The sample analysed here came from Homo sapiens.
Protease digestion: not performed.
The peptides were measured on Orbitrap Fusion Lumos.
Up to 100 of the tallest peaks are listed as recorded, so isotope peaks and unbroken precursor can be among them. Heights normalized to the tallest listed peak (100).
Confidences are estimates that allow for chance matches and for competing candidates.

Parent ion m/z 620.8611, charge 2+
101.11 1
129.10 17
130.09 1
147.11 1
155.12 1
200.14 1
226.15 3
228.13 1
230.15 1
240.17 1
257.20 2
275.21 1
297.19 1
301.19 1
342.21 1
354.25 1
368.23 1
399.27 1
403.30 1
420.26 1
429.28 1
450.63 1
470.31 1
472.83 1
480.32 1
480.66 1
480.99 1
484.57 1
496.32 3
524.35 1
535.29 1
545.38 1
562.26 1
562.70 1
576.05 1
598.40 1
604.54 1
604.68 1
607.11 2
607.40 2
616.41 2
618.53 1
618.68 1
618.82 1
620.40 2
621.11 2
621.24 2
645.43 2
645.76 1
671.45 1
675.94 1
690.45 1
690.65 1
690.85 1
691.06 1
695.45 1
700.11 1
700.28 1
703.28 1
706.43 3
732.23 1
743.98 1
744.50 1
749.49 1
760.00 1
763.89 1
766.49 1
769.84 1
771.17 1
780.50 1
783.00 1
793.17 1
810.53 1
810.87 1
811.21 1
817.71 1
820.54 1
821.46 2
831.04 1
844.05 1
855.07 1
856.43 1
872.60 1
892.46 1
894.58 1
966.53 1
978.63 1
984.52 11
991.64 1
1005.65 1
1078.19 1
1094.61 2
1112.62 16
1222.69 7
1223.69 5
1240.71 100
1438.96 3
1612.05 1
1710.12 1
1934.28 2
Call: KKYDKFRQK (prob. 99%)
Monoisotopic mass: 1239.7088 Da
Bonds covered: 5 of 8
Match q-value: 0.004
Species: Homo sapiens
Precursor neutral mass: 1239.708 Da
Fragment annotation: a_1 101.11 | y_1-H2O 129.10 | y_1-NH3 130.09 | y_1 147.11 | b_2-NH3 240.17 | b_2 257.20 | b_3 420.26 | b_4 535.29 | y_5 706.43 | y_6 821.46 | y_7 984.52 | b_8 1094.61 | y_8 1112.62 | precursor 1240.71